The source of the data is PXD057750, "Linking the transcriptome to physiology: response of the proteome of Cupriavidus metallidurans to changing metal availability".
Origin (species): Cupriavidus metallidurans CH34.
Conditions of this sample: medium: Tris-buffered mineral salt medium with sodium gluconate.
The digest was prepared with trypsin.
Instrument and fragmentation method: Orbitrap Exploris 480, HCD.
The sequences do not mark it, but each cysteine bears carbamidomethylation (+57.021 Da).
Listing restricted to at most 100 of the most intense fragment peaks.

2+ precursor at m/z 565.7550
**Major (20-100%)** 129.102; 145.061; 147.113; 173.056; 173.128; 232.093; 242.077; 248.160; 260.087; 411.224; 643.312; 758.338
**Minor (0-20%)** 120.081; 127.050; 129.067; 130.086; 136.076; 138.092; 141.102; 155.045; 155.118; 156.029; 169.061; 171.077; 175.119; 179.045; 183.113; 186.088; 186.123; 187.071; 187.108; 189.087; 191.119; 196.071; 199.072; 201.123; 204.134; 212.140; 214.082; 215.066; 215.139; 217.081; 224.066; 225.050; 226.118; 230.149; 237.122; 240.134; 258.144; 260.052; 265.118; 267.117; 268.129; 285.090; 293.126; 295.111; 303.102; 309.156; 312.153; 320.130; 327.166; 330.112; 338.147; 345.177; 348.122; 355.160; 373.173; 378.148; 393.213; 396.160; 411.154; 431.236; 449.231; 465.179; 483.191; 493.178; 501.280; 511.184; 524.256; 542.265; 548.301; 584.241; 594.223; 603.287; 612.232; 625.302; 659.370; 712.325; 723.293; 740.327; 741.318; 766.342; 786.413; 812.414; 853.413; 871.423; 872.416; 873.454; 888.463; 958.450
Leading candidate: DGSIN(deam)TMYTK
Confidence in the match: 99%
PTMs: deamidation on N5; Molecular formula: C47H75N11O19S; Calculated mass: 1129.4961 Da; Share of listed intensity explained: 77%; Organism: Cupriavidus metallidurans
What each peak is: y(1)-H2O = 129.102, y(1)-NH3 = 130.086, immonium Y = 136.076, a(2) = 145.061, y(1) = 147.113, b(2)-H2O = 155.045, b(2) = 173.056, SI-CO internal = 173.128, SI-H2O internal = 183.113, N(deam)T-CO internal = 189.087, N(deam)T-H2O internal = 199.072, SI internal = 201.123, N(deam)T internal = 217.081, y(2)-H2O = 230.149, a(3) = 232.093, YT-CO internal = 237.122, GSI-H2O internal = 240.134, b(3)-H2O = 242.077, y(2) = 248.160, GSI internal = 258.144, b(3) = 260.087, YT internal = 265.118, MY-CO internal = 267.117, MY internal = 295.111, N(deam)TM-H2O internal = 330.112, a(4) = 345.177, N(deam)TM internal = 348.122, b(4)-H2O = 355.160, b(4) = 373.173, TMY-H2O internal = 378.148, y(3)-H2O = 393.213, TMY internal = 396.160, y(3) = 411.224, N(deam)TMY internal = 511.184, y(4)-H2O = 524.256, y(4) = 542.265, y(5)-H2O = 625.302, y(5) = 643.312, y(6)-H2O = 740.327, y(6)-NH3 = 741.318, y(6) = 758.338, y(7)-H2O = 853.413, y(7) = 871.423, y(8) = 958.450